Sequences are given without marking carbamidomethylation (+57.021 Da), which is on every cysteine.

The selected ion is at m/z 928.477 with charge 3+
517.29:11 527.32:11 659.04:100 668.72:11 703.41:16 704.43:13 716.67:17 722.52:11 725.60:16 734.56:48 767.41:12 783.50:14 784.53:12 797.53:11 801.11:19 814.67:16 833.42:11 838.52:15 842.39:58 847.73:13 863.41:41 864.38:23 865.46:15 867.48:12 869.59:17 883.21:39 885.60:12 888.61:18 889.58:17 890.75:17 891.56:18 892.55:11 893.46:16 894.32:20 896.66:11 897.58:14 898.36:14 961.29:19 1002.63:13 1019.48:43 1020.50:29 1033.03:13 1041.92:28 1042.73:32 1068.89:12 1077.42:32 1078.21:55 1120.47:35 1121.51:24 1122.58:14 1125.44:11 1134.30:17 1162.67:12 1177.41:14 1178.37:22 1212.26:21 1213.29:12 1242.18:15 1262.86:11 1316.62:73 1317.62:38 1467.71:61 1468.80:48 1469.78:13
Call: STLQSLATLSSHLQPVTGVCWGVDAR, 0.99
Modifications: only the fixed ones
Elemental formula: C120H195N35O39S
Monoisotopic mass: 2782.4072 Da
Matched intensity: 56%
Bonds covered: 10 of 25
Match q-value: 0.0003
Protein: Pre-mRNA-processing factor 19 (TCDM_08984, V5AR37)
Location: 141-166
Organism: Trypanosoma cruzi
Stretches of unproven order: S1-L6, T8-S10, S11-Q14, P15-V16, G18-V19, W21-G22, D24-R26
Annotated peaks: {"y5 or b5": 517.29, "y12 2+": 659.04, "y6": 703.41, "b14-H2O 2+": 725.60, "b14 2+": 734.56, "y7": 863.41, "y7 13C": 864.38, "b17 2+": 883.21, "y16 2+": 891.56, "b9-H2O": 897.58, "b19 2+": 961.29, "b10": 1002.63, "y9": 1019.48, "y9 13C": 1020.50, "y19 2+": 1041.92, "y20 2+": 1077.42, "y10": 1120.47, "y10 13C": 1121.51, "y21 2+ or b21 2+": 1134.30, "b22 2+": 1162.67, "b23 2+": 1212.26, "y12": 1316.62, "y12 13C": 1317.62, "b14": 1467.71, "b14 13C": 1468.80}

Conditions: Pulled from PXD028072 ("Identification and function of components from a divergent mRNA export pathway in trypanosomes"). Derived from Trypanosoma cruzi Dm28c. Experimental condition: strain: Dm28c; treatment: pull-down bait TcSub2. Cleaved with trypsin. For these measurements the instrument was LTQ Orbitrap XL ETD. Expect fragment mass errors of up to 0.5 m/z.